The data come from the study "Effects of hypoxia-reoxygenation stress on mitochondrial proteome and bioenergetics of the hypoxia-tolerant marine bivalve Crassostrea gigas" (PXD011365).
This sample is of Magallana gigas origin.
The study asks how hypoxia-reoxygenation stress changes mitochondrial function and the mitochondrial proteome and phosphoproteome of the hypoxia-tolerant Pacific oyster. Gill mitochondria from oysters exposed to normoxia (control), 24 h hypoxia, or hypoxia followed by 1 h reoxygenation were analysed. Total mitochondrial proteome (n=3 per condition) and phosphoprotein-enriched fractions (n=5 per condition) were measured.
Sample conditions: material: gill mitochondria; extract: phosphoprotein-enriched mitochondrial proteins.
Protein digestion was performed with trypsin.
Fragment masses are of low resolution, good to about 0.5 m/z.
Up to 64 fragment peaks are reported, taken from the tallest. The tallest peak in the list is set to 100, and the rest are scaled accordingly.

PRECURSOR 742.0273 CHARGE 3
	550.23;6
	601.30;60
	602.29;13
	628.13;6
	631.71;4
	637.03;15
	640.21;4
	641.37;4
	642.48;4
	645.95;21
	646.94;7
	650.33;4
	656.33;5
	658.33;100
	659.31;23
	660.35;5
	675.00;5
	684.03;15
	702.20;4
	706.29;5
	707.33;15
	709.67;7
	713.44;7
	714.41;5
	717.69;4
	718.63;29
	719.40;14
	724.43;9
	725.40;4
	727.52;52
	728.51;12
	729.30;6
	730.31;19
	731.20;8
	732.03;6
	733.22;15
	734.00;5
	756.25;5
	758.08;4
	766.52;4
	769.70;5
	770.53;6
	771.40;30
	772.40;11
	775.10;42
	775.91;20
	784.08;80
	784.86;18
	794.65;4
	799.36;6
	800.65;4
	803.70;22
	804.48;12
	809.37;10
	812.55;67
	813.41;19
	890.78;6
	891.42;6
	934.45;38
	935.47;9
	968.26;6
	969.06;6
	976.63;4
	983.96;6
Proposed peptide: QTQEHGPVDLGGAYIGPSQNR
Confidence in the match: 90%
Lower-ranked matches: nothing close
Mods: none
Elemental formula: C94H146N30O33
Calculated monoisotopic mass: 2223.0669 Da
Mass error: -3.0 ppm
Intensity explained: 56%
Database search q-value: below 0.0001
Measured neutral mass: 2223.060 Da
Stretches of unproven order: Q1-A13, P17-R21
Identified fragments: y5 (601.30), y5 M+1 (602.29), b13-H2O++ (637.03), b13++ (645.95), y6 (658.33), y6 M+1 (659.31), b14++ (727.52), y7 (771.40), b15-H2O++ (775.10), b15++ (784.08), b16++ (812.55), y8 (934.45), y8 M+1 (935.47)